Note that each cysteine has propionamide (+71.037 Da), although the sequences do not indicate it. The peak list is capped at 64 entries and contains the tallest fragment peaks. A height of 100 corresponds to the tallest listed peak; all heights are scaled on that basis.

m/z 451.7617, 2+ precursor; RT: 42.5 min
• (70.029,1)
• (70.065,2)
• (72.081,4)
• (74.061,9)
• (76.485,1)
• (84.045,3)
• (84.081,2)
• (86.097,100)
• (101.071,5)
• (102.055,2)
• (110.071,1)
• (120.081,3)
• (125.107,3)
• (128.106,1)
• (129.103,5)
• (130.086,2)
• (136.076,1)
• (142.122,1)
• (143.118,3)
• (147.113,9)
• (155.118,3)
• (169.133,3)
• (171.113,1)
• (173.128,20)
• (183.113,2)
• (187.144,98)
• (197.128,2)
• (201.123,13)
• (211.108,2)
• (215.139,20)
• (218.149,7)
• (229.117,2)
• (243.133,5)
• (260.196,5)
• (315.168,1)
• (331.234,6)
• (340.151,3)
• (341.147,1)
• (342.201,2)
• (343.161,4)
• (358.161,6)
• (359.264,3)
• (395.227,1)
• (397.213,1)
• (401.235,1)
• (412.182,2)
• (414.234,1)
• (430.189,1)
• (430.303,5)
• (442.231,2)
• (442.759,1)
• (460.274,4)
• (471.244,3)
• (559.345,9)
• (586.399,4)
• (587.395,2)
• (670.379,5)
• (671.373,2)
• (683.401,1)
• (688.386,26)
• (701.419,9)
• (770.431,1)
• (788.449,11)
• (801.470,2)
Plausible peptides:
1. TLEVELAK (firm, 99%)
Modified residues: none; Molecular formula: C40H71N9O14; Calculated mass: 901.5120 Da; Mass error: -3.5 ppm; Backbone bonds with an ion: 7 of 7; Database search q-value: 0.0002; Stretches of unproven order: none
Matched peaks: 86.097 (Imm-L/I); 187.144 (a2+); 688.386 (y6+); 215.139 (b2+); 201.123 (y2-NH3+); 74.061 (a1+); 559.345 (y5+); 147.113 (y1+); 218.149 (y2+); 358.161 (internal-EVE); 331.234 (y3+); 670.379 (y6-H2O+); 129.103 (y1-H2O+); 243.133 (internal-LE); 460.274 (y4+); 72.081 (Imm-V); 84.045 (Imm-E-H2O); 471.244 (internal-LEVE); 340.151 (internal-EVE-H2O); 102.055 (Imm-E); 342.201 (internal-LEV); 229.117 (internal-EV); 84.081 (Imm-K-NH3); 211.108 (internal-EV-H2O); 130.086 (y1-NH3+); 801.470 (y7+); 197.128 (b2-H2O+); 401.235 (y7++); 442.759 (parent-H2O++)
Probable co-eluting peptide: LSDGVAVLK (2+), giving 260.196 (y2+); 359.264 (y3+); 430.303 (y4+); 701.419 (y7+); 788.449 (y8+)

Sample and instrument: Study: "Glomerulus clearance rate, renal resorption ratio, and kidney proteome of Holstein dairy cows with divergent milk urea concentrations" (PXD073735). Sample species: Bos taurus. The sample was digested using trypsin. Spectra were acquired on Q Exactive HF.